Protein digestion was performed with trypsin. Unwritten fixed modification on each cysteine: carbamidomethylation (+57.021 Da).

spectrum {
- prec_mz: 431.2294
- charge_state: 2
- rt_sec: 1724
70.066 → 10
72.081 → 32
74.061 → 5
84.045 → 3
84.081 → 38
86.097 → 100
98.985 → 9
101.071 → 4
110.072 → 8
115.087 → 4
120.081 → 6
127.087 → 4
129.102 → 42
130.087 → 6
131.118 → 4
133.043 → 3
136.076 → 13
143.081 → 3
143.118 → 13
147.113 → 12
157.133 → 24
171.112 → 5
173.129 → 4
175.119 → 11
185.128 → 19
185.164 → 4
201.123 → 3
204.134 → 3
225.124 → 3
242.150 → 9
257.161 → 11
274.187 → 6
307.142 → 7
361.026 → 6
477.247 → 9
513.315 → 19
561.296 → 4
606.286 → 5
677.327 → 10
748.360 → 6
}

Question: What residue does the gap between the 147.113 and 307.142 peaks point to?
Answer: A gap of 160.029 fits cysteine (C) with carbamidomethylation, residue mass 160.031.

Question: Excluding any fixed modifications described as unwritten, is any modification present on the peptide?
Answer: Nope.

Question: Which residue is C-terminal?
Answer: The residue is lysine (K).

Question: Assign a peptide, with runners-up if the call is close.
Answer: IAAEGLCK [almost certain, 99%]

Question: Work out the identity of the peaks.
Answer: 86.097 immonium L/I, 129.102 y1-18, 84.081 immonium K-17, 157.133 a2, 185.128 b2, 143.118 int GL-28, 147.113 y1, 677.327 y6, 477.247 y4, 307.142 y2, 130.087 y1-17, 748.360 y7, 171.112 int GL, 606.286 y5, 115.087 int AA-28, 84.045 immonium E-18, 133.043 immonium C(cam), 143.081 int AA

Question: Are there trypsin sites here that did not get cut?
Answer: No missed cleavages.

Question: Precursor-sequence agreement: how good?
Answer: Using the theoretical m/z of 431.2286, one obtains an error of +1.9 ppm.

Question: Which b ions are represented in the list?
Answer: b2.